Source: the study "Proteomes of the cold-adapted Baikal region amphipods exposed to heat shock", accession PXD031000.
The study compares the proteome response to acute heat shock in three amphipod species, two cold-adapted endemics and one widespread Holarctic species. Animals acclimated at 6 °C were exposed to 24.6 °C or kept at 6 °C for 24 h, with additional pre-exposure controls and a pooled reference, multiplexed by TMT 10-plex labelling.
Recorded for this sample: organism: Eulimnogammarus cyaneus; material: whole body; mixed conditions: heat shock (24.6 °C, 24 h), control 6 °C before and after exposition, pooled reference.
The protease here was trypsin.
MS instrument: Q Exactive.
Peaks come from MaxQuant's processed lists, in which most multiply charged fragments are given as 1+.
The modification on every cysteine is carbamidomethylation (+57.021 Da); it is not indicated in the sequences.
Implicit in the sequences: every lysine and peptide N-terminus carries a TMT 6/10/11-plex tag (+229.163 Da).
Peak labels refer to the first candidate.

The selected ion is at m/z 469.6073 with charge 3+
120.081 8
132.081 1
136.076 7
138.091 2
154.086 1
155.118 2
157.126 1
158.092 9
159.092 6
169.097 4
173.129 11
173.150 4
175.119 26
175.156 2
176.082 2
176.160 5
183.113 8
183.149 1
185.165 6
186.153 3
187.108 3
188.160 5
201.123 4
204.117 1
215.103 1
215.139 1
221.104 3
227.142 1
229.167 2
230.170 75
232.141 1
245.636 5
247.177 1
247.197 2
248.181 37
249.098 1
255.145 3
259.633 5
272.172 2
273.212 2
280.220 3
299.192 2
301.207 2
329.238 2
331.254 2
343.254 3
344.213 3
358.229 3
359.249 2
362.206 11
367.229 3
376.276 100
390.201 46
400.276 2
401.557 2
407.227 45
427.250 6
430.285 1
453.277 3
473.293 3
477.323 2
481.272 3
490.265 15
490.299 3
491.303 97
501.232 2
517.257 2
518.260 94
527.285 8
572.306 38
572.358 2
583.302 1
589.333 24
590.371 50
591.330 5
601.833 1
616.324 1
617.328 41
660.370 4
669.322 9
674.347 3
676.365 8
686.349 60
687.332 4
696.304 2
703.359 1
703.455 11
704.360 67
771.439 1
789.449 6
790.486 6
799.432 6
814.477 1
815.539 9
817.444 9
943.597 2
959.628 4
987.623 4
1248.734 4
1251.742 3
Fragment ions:
169.097,int. VS-H2O
173.129,int. SL-CO
183.113,int. SL-H2O
187.108,int. VS
201.123,int. SL
215.103,int. VD
230.170,whole tag
359.249,y1-NH3
362.206,a1
376.276,y1
390.201,b1
473.293,y2-H2O
490.265,a2
491.303,y2
501.232,b2-NH3
518.260,b2
572.358,y3-H2O
589.333,a3
590.371,y3
617.328,b3
676.365,a4
686.349,b4-H2O
687.332,b4-NH3
703.455,y4
704.360,b4
789.449,a5
790.486,y5
799.432,b5-H2O
817.444,b5
Possible peptides:
1. CQVSLVDK: very high
Chemical formula: C55[13C]8H109N13[15N]2O18S | Share of listed intensity explained: 68% | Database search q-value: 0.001